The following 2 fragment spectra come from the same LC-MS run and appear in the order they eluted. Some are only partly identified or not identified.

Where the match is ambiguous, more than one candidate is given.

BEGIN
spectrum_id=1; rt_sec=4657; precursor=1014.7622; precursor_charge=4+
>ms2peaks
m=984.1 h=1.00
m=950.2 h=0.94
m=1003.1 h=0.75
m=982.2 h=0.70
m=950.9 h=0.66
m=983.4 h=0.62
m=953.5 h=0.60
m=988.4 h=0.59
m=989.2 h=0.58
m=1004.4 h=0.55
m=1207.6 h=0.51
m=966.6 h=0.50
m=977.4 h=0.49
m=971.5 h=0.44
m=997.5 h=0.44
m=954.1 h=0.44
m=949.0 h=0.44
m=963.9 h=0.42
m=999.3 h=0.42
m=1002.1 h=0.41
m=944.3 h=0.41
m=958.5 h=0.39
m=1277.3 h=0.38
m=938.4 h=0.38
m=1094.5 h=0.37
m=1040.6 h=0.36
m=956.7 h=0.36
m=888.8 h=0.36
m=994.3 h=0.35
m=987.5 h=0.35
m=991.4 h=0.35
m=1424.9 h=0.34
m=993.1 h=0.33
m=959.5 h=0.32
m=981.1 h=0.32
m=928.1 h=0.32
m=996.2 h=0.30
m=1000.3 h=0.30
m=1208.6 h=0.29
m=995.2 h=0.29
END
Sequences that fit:
#1 IIPTLEEGLQLPSPTATSQLPLESDAVEC(+57.02)LNYQHYK at M+1 (very low, 15%)
#2 IIPTLEEGLQLPSPTATSQLPLESDAVEC(+57.02)LN(+0.98)YQHYK (very low, 15%)
#3 IIPTLEEGLQLPSPTATSQLPLESDAVEC(+57.02)LNYQ(+0.98)HYK (very low, 10%)
Explained peaks (best match): 966.6 b9 | 1094.5 b10 or b21 2+ | 1207.6 b11 | 1208.6 b11 M+1 | 1424.9 y25 2+

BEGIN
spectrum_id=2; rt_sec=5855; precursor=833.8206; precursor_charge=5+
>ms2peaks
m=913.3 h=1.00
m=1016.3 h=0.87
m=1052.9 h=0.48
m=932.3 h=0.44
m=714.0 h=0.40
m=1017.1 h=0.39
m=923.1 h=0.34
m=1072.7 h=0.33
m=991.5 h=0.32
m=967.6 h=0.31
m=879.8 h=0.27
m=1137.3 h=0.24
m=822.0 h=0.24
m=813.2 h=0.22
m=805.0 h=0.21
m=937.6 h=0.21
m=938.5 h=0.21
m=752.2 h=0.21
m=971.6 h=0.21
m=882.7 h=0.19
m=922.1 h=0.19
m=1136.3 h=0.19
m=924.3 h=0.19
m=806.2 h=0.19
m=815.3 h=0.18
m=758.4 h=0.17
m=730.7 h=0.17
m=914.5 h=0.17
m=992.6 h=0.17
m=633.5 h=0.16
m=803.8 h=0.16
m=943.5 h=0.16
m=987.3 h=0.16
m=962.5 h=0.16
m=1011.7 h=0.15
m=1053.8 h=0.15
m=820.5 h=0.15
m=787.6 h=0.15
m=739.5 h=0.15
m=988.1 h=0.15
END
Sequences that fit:
#1 QNLLQAAGNVGQASGELLQQIGESDTDPHFQDVLMQLAK at M+1 (high, 85%)
Explained peaks: 714.0 y12 2+ | 739.5 b7 | 822.0 y14 2+ | 923.1 y16 2+ | 1016.3 y18 2+ | 1052.9 y29 3+ | 1072.7 y19 2+

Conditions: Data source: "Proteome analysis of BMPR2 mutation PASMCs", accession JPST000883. Organism(s): Mus musculus. Experimental condition: material: pulmonary artery smooth muscle cells; treatment: hypoxia. Cleavage enzyme: trypsin. Which instrument? Orbitrap Fusion ETD. Fragment masses are of low resolution, good to about 0.5 m/z.